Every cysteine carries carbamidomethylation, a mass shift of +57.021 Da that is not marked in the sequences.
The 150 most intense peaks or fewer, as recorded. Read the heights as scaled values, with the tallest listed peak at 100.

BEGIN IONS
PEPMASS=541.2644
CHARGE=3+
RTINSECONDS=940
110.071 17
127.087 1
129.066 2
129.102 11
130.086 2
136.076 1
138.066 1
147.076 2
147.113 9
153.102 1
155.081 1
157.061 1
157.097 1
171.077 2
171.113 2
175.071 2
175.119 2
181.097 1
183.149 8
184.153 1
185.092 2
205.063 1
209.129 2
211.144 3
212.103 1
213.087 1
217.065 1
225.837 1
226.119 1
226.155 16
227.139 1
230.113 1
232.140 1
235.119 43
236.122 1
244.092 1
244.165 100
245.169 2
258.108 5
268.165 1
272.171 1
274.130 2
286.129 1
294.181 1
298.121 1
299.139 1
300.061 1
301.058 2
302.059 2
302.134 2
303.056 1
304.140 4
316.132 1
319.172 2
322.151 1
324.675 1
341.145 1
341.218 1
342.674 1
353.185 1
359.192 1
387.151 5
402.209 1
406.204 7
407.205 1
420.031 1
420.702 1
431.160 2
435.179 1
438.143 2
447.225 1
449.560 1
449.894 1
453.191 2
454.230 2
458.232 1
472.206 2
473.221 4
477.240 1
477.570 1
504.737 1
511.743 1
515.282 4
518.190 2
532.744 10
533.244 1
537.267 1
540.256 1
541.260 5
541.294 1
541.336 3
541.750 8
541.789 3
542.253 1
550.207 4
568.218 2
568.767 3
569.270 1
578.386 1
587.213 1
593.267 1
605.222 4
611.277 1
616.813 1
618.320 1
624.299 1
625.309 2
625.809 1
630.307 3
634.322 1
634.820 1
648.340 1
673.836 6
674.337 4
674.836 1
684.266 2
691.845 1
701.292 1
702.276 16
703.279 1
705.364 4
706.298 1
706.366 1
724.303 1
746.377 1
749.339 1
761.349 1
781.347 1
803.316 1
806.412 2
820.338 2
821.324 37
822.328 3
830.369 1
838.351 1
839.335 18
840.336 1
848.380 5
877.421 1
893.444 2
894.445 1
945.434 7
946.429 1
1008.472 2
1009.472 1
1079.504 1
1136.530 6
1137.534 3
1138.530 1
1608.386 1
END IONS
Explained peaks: a2 147.076; b2-H2O 157.061; b2 175.071; y1 175.119; y2 232.140; b3-H2O 258.108; y3 319.172; y5^2+ 324.675; y6^2+ 353.185; y4 406.204; y4 M+1 407.205; y8^2+ 447.225; y13^3+ 449.560; y13^3+ M+1 449.894; y9^2+ 504.737; precursor^3+ 541.260; y11^2+ 568.767; y11^2+ M+1 569.270; y12^2+ 625.309; y12^2+ M+1 625.809; y5 648.340; y13^2+ 673.836; y13^2+ M+1 674.337; y13^2+ M+2 674.836; y6 705.364; y6 M+1 706.366; y7 806.412; y8 893.444; y8 M+1 894.445; y9 1008.472; y9 M+1 1009.472; y10 1079.504; y11 1136.530; y11 M+1 1137.534; y11 M+2 1138.530
Candidate sequences:
- SSTPIGADSTGK(gg)SSGR (0.90)
PTMs: a diglycine remnant of ubiquitin on K12
Bonds covered: 14 of 15
Protein match: Mechanosensitive ion channel protein (A0A0F7ST59)
Residues: 70-85
Taxon: Phaffia rhodozyma
Residues whose order the peaks leave open: none

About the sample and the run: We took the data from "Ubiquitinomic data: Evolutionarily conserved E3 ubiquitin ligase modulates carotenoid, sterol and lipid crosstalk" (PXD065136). Sample organism: Phaffia rhodozyma. The peptides result from digestion with trypsin. Peptides were fragmented with HCD and the spectra were recorded on Q Exactive HF-X.